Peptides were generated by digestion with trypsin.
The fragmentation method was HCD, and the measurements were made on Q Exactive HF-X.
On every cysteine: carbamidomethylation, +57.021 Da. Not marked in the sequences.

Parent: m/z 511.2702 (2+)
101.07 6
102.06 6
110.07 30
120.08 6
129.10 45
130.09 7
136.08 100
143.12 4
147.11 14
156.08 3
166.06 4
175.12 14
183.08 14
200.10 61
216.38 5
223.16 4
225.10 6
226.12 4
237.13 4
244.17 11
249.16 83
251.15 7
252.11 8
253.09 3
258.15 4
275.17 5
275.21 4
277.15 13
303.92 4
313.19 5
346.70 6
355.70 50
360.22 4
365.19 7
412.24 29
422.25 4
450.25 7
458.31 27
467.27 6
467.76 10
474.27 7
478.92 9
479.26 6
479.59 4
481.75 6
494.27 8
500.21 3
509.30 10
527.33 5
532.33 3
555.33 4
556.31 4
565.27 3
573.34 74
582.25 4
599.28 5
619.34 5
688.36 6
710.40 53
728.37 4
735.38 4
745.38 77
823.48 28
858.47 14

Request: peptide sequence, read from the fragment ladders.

At charge 2+, a precursor m/z of 511.2702 gives a neutral mass of 1020.526 Da.

Beginning at water plus a proton (19.018), read the y ions from the C-terminus:
y1 147.11: +128.09 = K
y3 360.22: +213.11 = a gap (could be G + R, or N + V, in either order)
y4 474.27: +114.05 = N
y5 573.34: +99.07 = V
y6 688.36: +115.02 = D
y7 745.38: +57.02 = G
y8 858.47: +113.09 = L/I
From the last y ion up to MH+: 163.06 = Y

The steps fix YLGDVN{213.11}K, where a mass stands for residues that they leave open. I and L are not distinguished.

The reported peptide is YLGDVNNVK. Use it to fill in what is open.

- NV: calculated 213.111, observed 213.11
The peptide's calculated mass is 1020.524 Da.

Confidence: 99%
Fragment matches:
129.10  y1-H2O
130.09  y1-NH3
136.08  immonium Y
147.11  y1
249.16  a2
277.15  b2
360.22  y3
474.27  y4
556.31  y5-NH3
573.34  y5
688.36  y6
745.38  y7
858.47  y8